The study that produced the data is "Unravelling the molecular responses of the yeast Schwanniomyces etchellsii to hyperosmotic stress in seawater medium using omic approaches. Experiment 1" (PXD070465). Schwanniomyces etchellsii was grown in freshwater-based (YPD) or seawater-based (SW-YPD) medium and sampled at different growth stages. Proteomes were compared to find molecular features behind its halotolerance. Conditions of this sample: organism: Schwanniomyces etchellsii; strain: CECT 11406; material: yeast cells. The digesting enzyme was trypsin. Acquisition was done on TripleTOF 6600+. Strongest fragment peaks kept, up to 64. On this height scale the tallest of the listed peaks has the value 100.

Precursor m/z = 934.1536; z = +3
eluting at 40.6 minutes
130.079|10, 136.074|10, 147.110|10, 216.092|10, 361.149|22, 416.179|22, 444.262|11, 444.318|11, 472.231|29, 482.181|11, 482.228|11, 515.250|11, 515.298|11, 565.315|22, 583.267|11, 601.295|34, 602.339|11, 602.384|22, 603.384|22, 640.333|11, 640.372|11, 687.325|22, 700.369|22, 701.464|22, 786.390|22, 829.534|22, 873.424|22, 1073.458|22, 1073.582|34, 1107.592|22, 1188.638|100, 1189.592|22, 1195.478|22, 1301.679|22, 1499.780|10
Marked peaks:
y_1 147.11
y_4 444.32
y_6 602.38
y_7 701.46
y_11 1073.58
y_13 1301.68
b_4 416.18
b_5 515.25
b_7 687.33
b_8 786.39
b_15 1499.78
Plausible peptides:
- AETNVTAVEGTVVDLIDEDGAVTGVVVK - 90%
Molecular formula: C120H202N30O46 | Calculated mass: 2799.4389 Da | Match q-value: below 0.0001